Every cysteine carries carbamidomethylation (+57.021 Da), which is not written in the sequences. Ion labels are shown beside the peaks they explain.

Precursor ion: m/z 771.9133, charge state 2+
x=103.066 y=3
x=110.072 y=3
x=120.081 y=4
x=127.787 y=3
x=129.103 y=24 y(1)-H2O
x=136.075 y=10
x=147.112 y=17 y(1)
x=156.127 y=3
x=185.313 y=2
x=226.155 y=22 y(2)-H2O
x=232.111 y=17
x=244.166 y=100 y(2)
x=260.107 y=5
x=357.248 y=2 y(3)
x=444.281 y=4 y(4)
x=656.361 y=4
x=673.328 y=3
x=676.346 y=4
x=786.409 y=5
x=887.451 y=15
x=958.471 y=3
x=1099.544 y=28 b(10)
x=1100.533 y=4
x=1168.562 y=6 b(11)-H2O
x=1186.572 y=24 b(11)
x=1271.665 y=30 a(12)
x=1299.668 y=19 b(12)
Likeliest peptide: (+42.01)-GPKVKGDM(+15.99)DISLPK [doubtful, 30%]; or (+42.01)-GP(+15.99)KVKGDMDISLPK [doubtful, 5%]

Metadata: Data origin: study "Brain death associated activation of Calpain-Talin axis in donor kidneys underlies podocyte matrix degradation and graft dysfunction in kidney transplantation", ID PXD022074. The biological material was derived from Homo sapiens. Experimental condition: run type: fraction series; material: kidney cortex biopsy, pooled; fraction: gel slice 04. The peptides come from proteins digested with trypsin. The peptides were measured on Q Exactive HF.